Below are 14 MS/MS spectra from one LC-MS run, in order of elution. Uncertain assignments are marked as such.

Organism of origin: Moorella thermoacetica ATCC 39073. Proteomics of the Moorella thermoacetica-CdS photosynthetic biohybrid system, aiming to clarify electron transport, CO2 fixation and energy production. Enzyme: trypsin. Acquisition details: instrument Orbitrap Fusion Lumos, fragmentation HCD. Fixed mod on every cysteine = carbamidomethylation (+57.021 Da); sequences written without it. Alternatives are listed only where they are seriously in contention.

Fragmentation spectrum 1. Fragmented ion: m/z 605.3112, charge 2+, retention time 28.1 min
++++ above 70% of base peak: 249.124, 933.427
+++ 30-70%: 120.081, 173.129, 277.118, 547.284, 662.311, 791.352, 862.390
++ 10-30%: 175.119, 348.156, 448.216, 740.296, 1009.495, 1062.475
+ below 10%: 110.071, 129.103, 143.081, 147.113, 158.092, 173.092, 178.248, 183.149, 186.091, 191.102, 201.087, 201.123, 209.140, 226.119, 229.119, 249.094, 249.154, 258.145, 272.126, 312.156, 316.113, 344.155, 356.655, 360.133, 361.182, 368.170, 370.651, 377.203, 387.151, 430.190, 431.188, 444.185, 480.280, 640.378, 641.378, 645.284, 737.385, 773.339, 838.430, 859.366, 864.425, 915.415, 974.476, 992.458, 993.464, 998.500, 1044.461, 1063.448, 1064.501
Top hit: TVGNTQEYGLK
ID confidence: likely, 75%
Alternative assignments: none in contention
Assignments:
m/z 129.103: y1-H2O
m/z 147.113: y1
m/z 173.129: a2
m/z 201.123: b2
m/z 258.145: b3
m/z 480.280: y4
m/z 737.385: y6
m/z 838.430: y7
m/z 1009.495: y9

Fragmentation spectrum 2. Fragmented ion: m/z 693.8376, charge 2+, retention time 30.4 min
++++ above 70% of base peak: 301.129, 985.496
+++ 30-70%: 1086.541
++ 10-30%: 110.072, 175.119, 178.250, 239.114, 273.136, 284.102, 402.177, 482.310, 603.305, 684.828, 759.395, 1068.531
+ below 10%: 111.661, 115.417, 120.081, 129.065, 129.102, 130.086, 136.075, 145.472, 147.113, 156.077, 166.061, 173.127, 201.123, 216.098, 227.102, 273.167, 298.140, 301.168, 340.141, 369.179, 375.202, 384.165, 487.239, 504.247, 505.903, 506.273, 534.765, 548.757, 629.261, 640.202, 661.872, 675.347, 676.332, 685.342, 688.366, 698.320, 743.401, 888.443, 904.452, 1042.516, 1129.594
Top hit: YHTPEAALEAER
ID confidence: confident, 99%
Alternative assignments: none in contention
Assignments:
m/z 110.072: imm. H
m/z 136.075: imm. Y
m/z 175.119: y1
m/z 227.102: internal-PE
m/z 239.114: internal-HT
m/z 273.136: a2
m/z 298.140: internal-PEA
m/z 301.129: b2
m/z 369.179: internal-PEAA
m/z 375.202: y3
m/z 384.165: b3-H2O
m/z 402.177: b3
m/z 504.247: y4
m/z 534.765: y10-H2O++
m/z 603.305: y11-H2O++
m/z 684.828: precursor-H2O++
m/z 688.366: y6
m/z 759.395: y7
m/z 888.443: y8
m/z 985.496: y9
m/z 1068.531: y10-H2O
m/z 1086.541: y10

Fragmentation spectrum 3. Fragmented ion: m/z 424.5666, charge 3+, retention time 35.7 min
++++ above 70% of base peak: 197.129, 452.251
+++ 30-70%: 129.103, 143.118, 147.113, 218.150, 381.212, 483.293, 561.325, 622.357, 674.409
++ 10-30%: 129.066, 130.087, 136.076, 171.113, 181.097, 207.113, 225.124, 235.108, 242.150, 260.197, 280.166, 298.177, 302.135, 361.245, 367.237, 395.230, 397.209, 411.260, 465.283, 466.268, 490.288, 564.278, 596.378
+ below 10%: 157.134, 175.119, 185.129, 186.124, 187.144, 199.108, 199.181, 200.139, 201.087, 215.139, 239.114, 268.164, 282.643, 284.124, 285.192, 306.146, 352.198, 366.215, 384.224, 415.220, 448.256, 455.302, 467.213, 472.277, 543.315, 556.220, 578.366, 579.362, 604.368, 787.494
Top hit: ITHILEPYER isolated at M+1
ID confidence: likely, 70%
Alternative assignments: none in contention
Assignments:
m/z 136.076: imm. Y
m/z 175.119: y1
m/z 187.144: a2
m/z 197.129: b2-H2O
m/z 215.139: b2
m/z 282.643: y4++
m/z 352.198: b3
m/z 465.283: b4
m/z 564.278: y4
m/z 578.366: b5

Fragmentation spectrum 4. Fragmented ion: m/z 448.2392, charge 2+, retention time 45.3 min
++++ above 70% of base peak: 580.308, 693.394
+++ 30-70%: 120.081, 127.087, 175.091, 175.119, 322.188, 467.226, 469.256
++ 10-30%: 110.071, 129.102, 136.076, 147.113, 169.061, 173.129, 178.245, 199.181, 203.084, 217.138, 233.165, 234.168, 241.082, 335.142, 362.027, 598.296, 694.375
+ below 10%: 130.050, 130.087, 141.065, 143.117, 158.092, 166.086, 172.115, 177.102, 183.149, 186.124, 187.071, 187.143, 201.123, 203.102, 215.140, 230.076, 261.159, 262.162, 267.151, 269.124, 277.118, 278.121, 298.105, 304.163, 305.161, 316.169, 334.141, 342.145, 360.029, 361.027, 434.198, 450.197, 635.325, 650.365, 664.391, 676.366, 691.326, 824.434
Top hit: AMLLYER
ID confidence: confident, 99%
Alternative assignments: none in contention
Assignments:
m/z 136.076: imm. Y
m/z 158.092: y1-NH3
m/z 175.091: a2
m/z 175.119: y1
m/z 203.084: b2
m/z 304.163: y2
m/z 316.169: b3
m/z 450.197: y3-NH3
m/z 467.226: y3
m/z 580.308: y4
m/z 676.366: y5-NH3
m/z 693.394: y5
m/z 824.434: y6

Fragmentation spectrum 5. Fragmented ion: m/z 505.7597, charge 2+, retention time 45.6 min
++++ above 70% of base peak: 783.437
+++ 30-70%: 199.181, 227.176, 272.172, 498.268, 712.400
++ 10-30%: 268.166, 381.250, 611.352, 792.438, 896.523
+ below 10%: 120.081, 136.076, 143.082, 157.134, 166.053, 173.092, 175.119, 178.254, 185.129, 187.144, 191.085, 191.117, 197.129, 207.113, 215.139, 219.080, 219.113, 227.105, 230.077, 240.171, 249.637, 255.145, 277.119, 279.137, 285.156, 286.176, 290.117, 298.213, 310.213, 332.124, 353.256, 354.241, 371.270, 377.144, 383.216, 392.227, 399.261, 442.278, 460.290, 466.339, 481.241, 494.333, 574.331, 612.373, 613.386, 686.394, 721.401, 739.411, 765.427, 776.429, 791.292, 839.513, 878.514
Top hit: SMAFNATLR
ID confidence: likely, 70%
Alternative assignments: none in contention
Assignments:
m/z 120.081: imm. F
m/z 175.119: y1
m/z 191.085: a2
m/z 219.080: b2
m/z 290.117: b3
m/z 442.278: y4-H2O
m/z 460.290: y4
m/z 574.331: y5
m/z 721.401: y6
m/z 792.438: y7

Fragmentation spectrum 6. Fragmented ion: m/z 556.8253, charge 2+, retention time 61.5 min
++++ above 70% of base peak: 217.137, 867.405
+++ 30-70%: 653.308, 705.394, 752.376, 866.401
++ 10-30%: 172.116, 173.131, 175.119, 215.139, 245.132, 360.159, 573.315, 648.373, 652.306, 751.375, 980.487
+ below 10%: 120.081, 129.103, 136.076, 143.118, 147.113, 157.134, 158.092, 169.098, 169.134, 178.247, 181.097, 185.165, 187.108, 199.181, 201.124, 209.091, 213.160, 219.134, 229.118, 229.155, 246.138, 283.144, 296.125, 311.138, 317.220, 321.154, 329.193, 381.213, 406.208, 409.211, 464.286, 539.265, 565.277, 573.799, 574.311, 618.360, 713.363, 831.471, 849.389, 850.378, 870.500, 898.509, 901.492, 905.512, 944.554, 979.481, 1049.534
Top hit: PAINVGLSVSR
ID confidence: unlikely, 25%
Alternative assignments: none in contention
Assignments:
m/z 158.092: y1-NH3
m/z 169.098: b2
m/z 175.119: y1
m/z 618.360: y6
m/z 648.373: b7-NH3
m/z 831.471: y8
m/z 944.554: y9

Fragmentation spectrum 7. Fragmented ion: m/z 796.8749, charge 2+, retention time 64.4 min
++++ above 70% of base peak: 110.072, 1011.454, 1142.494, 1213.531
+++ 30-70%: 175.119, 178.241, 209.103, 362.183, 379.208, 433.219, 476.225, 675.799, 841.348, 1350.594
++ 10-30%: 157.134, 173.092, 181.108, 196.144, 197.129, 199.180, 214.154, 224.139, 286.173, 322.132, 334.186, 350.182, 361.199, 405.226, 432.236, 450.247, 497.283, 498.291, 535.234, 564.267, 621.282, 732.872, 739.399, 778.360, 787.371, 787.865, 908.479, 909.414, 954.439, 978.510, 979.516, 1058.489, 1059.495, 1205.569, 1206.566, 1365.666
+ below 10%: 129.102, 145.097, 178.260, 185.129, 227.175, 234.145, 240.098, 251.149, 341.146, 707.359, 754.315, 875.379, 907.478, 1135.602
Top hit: QLHAMGISYDWDR isolated at M+1
ID confidence: confident, 99%
Alternative assignments: none in contention
Assignments:
m/z 110.072: imm. H
m/z 175.119: y1
m/z 181.108: internal-HA-CO
m/z 209.103: internal-HA
m/z 214.154: a2
m/z 224.139: b2-H2O
m/z 251.149: internal-LH
m/z 361.199: b3-H2O
m/z 362.183: b3-NH3
m/z 379.208: b3
m/z 432.236: b4-H2O
m/z 433.219: b4-NH3
m/z 450.247: b4
m/z 476.225: y3
m/z 621.282: b6-NH3
m/z 675.799: y11++
m/z 754.315: y5
m/z 787.371: precursor-H2O++
m/z 787.865: precursor-NH3++
m/z 841.348: y6
m/z 954.439: y7
m/z 1011.454: y8
m/z 1142.494: y9
m/z 1213.531: y10
m/z 1350.594: y11

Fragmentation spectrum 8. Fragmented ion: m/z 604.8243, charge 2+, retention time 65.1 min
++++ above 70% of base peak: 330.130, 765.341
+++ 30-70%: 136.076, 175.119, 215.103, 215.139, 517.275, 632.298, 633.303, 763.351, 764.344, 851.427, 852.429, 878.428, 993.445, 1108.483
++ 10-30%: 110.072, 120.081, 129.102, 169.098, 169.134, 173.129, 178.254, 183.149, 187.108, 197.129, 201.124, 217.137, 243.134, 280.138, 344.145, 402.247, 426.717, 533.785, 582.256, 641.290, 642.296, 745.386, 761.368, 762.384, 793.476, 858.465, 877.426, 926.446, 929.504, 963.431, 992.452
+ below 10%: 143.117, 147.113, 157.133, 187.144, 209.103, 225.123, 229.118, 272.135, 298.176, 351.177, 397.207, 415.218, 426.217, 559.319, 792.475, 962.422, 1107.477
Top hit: AAHALADLVGDR
ID confidence: probable, 85%
Alternative assignments: none in contention
Assignments:
m/z 110.072: imm. H
m/z 175.119: y1
m/z 272.135: y2-H2O
m/z 280.138: b3
m/z 351.177: b4
m/z 533.785: y10++
m/z 559.319: y5
m/z 745.386: y7
m/z 858.465: y8
m/z 929.504: y9

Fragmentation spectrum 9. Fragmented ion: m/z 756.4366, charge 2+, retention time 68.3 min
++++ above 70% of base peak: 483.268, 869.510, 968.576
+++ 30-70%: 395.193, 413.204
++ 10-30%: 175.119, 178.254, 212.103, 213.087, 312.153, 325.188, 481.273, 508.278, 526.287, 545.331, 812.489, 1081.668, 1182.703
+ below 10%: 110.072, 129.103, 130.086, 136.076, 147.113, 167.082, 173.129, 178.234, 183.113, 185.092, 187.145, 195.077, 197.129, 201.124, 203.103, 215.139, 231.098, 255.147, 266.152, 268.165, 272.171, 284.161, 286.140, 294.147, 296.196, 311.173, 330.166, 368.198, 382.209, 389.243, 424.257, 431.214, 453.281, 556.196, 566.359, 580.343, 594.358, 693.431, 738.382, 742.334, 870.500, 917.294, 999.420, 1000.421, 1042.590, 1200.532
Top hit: ETVTIVGPK[Acetyl]GVLEK
ID confidence: possible, 45%
Alternative assignments: ETVTLVGPK[Acetyl]GVLEK - possible, 45%
Assignments under the best match:
m/z 129.103: y1-H2O
m/z 130.086: y1-NH3
m/z 147.113: y1
m/z 173.129: internal-TV-CO
m/z 183.113: internal-TV-H2O
m/z 187.145: internal-TI-CO
m/z 197.129: internal-TI-H2O
m/z 201.124: internal-TV
m/z 203.103: a2
m/z 213.087: b2-H2O
m/z 215.139: internal-TI
m/z 231.098: b2
m/z 268.165: internal-PK[Acetyl]
m/z 312.153: b3-H2O
m/z 325.188: internal-GPK[Acetyl]
m/z 330.166: b3
m/z 382.209: internal-GPK[Acetyl]G
m/z 389.243: y3
m/z 413.204: b4-H2O
m/z 424.257: internal-VGPK[Acetyl]
m/z 431.214: b4
m/z 526.287: b5-H2O
m/z 545.331: y5
m/z 812.489: y7
m/z 869.510: y8
m/z 968.576: y9
m/z 1081.668: y10
m/z 1182.703: y11

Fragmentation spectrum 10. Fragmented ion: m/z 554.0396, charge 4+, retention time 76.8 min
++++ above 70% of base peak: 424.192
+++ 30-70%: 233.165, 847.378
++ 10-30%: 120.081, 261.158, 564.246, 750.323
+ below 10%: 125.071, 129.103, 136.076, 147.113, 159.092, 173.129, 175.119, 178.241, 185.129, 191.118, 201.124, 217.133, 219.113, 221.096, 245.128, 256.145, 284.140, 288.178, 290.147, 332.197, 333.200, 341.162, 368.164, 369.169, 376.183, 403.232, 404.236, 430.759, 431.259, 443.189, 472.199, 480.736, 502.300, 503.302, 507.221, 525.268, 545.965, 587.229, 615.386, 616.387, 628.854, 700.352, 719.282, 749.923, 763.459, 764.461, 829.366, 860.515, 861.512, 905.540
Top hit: LNDSFHEIALTLEVRPSDR isolated at M+1
ID confidence: possible, 50%
Alternative assignments: none in contention
Assignments:
m/z 120.081: imm. F
m/z 175.119: y1
m/z 290.147: y2
m/z 545.965: y14+++
m/z 628.854: y11++
m/z 700.352: y18+++
m/z 749.923: y13++

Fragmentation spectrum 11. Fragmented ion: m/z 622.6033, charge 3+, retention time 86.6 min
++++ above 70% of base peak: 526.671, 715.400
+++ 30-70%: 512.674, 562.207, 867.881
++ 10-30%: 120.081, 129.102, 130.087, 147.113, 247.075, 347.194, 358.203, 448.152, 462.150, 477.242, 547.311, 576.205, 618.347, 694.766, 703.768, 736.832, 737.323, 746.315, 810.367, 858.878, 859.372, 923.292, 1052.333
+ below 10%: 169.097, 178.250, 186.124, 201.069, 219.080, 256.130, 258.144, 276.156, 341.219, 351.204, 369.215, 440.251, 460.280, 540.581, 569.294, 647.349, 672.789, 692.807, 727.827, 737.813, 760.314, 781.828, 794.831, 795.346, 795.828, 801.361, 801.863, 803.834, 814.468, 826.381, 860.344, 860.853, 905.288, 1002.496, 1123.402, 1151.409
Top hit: MDFAQYEEVPASIAEK with a calcium ion in place of two protons (+37.947 Da) (unlocalised)
ID confidence: probable, 90%
Alternative assignments: none in contention
Assignments:
m/z 120.081: imm. F
m/z 129.102: y1-H2O
m/z 130.087: y1-NH3
m/z 147.113: y1
m/z 169.097: internal-PA
m/z 219.080: a2
m/z 247.075: b2
m/z 256.130: internal-PAS
m/z 258.144: y2-H2O
m/z 276.156: y2
m/z 347.194: y3
m/z 358.203: y7++
m/z 369.215: internal-PASI
m/z 440.251: internal-PASIA
m/z 460.280: y4
m/z 540.581: y14+++
m/z 547.311: y5
m/z 569.294: internal-PASIAE
m/z 618.347: y6
m/z 692.807: y12-NH3++
m/z 715.400: y7
m/z 727.827: y13-H2O++
m/z 736.832: y13++
m/z 801.361: y14-H2O++
m/z 801.863: y14-H2O++ iso1
m/z 810.367: y14++
m/z 814.468: y8
m/z 858.878: y15-H2O++
m/z 859.372: y15-NH3++
m/z 867.881: y15++
m/z 905.288: b7-H2O
m/z 923.292: b7
m/z 1052.333: b8
m/z 1123.402: a9
m/z 1151.409: b9

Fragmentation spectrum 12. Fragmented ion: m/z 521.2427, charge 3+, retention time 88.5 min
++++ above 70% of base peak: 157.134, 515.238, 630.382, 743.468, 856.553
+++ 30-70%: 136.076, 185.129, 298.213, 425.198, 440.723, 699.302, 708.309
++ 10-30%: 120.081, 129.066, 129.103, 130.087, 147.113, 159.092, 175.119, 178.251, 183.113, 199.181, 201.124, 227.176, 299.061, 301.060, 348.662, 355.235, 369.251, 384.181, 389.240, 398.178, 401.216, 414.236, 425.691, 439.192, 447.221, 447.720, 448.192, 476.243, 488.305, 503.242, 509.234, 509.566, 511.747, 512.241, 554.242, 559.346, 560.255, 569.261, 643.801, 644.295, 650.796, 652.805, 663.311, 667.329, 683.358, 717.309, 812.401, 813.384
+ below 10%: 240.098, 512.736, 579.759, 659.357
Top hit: EQLIFPEIEYDK with a calcium ion in place of two protons (+37.947 Da) (unlocalised)
ID confidence: possible, 40%
Alternative assignments: none in contention
Assignments:
m/z 120.081: imm. F
m/z 129.103: y1-H2O
m/z 130.087: y1-NH3
m/z 136.076: imm. Y
m/z 147.113: y1
m/z 240.098: b2-H2O
m/z 355.235: internal-QLI
m/z 425.198: y3
m/z 515.238: precursor-H2O+++
m/z 554.242: y4
m/z 643.801: y10-H2O++
m/z 644.295: y10-NH3++
m/z 652.805: y10++
m/z 667.329: y5

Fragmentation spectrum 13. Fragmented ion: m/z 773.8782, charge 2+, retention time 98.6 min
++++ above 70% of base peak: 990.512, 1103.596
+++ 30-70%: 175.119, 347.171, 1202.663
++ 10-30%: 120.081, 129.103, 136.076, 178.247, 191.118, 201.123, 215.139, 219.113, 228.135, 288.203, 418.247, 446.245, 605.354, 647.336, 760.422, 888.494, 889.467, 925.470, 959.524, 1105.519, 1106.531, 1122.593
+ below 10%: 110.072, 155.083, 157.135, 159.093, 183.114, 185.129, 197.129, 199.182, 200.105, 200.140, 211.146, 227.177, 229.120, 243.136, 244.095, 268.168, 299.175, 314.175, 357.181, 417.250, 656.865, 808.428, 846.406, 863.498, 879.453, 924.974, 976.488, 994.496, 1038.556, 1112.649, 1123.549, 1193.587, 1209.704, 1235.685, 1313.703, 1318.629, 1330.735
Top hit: no confident match

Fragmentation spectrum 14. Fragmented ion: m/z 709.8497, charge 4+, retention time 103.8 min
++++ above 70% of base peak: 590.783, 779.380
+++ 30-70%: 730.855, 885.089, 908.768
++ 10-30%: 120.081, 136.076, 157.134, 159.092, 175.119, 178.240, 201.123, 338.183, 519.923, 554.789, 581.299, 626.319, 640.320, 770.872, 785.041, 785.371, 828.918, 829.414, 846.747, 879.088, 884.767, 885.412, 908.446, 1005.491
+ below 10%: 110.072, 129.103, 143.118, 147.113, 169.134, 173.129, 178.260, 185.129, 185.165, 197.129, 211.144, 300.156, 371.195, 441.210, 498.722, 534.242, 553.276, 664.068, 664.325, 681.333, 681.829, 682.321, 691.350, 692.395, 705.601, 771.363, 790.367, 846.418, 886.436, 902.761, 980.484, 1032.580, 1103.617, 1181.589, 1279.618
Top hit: LADALPVLYADVPPSDRPLYYMYR with a calcium ion in place of two protons (+37.947 Da); the site is not settled
ID confidence: probable, 90%
Alternative assignments: none in contention
Assignments:
m/z 136.076: imm. Y
m/z 157.134: a2
m/z 169.134: internal-PV-CO
m/z 175.119: y1
m/z 185.129: b2
m/z 197.129: internal-PV
m/z 211.144: internal-LP
m/z 300.156: b3
m/z 338.183: y2
m/z 371.195: b4
m/z 519.923: y12+++
m/z 553.276: internal-PPSDR
m/z 581.299: y8++
m/z 682.321: y10++
m/z 705.601: precursor-NH3++++
m/z 730.855: y11++
m/z 770.872: y12-NH3++
m/z 779.380: y12++
m/z 785.041: y19+++
m/z 785.371: y19+++ iso1
m/z 828.918: y13++
m/z 829.414: y13++ iso1
m/z 846.418: y21+++
m/z 846.747: y21+++ iso1
m/z 884.767: y22+++
m/z 908.446: y6
m/z 1005.491: y7
m/z 1279.618: b12